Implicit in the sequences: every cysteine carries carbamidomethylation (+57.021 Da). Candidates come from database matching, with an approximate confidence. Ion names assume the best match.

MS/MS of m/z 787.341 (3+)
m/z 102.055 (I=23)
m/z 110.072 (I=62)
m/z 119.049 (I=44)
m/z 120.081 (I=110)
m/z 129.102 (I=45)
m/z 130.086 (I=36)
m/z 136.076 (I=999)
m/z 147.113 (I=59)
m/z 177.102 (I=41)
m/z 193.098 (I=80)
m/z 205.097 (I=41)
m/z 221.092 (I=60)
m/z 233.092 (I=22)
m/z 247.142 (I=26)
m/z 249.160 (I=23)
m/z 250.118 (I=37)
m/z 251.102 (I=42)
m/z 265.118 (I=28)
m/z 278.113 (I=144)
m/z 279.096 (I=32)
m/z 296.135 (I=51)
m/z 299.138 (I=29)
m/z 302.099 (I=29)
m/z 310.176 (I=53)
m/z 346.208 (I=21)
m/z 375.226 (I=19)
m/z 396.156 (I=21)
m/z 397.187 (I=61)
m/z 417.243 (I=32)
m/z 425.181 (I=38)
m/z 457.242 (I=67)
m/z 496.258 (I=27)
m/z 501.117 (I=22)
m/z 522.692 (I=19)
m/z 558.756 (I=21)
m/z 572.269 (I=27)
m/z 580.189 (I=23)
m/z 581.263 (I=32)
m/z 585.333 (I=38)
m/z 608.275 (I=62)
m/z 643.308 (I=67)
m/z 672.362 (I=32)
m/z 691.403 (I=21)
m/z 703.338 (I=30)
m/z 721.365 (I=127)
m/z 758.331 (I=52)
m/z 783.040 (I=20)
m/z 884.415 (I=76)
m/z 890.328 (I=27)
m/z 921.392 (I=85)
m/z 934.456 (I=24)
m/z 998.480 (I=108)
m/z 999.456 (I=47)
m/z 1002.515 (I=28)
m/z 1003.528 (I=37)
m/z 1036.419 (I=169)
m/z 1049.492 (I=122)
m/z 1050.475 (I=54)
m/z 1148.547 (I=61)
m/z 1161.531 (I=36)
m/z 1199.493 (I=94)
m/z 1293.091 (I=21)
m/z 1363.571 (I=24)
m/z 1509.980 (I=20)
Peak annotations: y1 at 147.113 | y2 at 310.176 | y3 at 457.242 | y4 at 572.269 | y5 at 643.308 | y6 at 758.331 | y7 at 921.392 | y8 at 1036.419 | y9 at 1199.493 | b3 at 296.135 | b6 at 608.275 | b7 at 721.365 | b8 at 884.415 | b9 at 998.480 | b10 at 1161.531 | b10++ at 581.263 | y1-H2O at 129.102 | y1-NH3 at 130.086 | b7-H2O at 703.338 | int YN-CO at 250.118 | int YD-CO at 251.102 | int YN at 278.113 | int YD at 279.096 | int DAD at 302.099 | immonium H at 110.072 | immonium F at 120.081 | immonium Y at 136.076
Ranking:
- GTHPSQLYNYYDYDADFYK 99%
Modifications: none
Monoisotopic mass: 2359.0069 Da
Cleavages seen: 14 of 18
Observed mass: 2359.001 Da

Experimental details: The proteins had been digested by trypsin. The instrument in this experiment was Q Exactive HF; ions were fragmented by HCD.